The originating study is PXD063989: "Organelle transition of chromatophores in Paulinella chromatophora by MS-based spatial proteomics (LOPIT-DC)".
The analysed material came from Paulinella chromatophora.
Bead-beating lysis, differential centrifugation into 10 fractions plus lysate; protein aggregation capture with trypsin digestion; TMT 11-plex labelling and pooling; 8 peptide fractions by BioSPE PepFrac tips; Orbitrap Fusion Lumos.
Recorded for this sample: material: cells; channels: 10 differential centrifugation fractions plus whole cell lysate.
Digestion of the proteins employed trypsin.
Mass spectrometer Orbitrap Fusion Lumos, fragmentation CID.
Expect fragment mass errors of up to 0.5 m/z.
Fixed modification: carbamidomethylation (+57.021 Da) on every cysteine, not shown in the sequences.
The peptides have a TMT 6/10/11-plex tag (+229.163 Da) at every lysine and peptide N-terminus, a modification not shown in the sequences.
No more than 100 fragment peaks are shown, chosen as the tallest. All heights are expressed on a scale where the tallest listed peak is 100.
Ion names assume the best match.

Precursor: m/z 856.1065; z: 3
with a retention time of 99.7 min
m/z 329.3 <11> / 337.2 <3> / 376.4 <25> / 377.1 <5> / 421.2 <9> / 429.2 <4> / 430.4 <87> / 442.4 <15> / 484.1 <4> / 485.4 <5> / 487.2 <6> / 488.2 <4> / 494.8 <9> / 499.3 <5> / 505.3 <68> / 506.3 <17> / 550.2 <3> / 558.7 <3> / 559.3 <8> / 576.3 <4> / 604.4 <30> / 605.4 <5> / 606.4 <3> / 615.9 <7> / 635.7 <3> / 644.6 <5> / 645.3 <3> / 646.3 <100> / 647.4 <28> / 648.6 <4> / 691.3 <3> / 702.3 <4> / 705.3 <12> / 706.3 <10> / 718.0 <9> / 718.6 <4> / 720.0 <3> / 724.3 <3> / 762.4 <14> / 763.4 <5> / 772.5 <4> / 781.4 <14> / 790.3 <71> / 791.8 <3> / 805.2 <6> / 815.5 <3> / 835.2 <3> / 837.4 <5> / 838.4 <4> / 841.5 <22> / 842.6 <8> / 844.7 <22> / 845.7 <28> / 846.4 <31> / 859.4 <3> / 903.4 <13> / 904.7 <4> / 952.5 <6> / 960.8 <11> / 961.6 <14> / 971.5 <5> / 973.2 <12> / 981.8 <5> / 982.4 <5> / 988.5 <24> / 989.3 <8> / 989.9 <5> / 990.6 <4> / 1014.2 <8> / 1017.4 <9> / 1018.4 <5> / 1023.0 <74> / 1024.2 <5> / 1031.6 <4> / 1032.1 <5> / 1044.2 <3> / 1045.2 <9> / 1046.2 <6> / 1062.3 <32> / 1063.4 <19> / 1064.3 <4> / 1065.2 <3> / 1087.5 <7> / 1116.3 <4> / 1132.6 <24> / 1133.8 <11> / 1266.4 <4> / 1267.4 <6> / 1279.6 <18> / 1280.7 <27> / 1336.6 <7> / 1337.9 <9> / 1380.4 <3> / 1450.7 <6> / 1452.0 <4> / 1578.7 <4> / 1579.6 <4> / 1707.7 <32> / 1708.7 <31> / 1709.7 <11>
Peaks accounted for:
m/z 376.4: y1
m/z 505.3: y2
m/z 604.4: y3
m/z 705.3: y4
m/z 762.4: y5
m/z 859.4: y6
m/z 430.4: y6 2+
m/z 988.5: y7
m/z 494.8: y7 2+
m/z 615.9: y9 2+
m/z 718.0: y11 2+
m/z 960.8: y15 2+
m/z 329.3: b1
m/z 442.4: b2
m/z 499.3: b3
m/z 646.3: b4
m/z 903.4: b6
m/z 1017.4: b7
m/z 1132.6: b8
m/z 1279.6: b9
m/z 1336.6: b10
m/z 1450.7: b11
m/z 1578.7: b12
m/z 790.3: b12 2+
m/z 1707.7: b13
m/z 1031.6: b17 2+
m/z 487.2: y2-H2O
m/z 841.5: y6-H2O
m/z 971.5: y7-NH3
m/z 973.2: b16-H2O 2+
m/z 506.3: y2 iso1
m/z 605.4: y3 iso1
m/z 647.4: b4 iso1
m/z 763.4: y5 iso1
m/z 842.6: y6-H2O iso1
m/z 989.3: y7 iso1
m/z 1018.4: b7 iso1
m/z 1133.8: b8 iso1
m/z 1579.6: b12 iso1
m/z 1708.7: b13 iso1
Hits:
1. VLGFPCNDFGNQEPGTVEK [99%]
Formula: C108[13C]8H178N26[15N]2O35S | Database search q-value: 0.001 | Measured neutral mass: 2565.298 Da | Order not shown by the fragments: P5-C6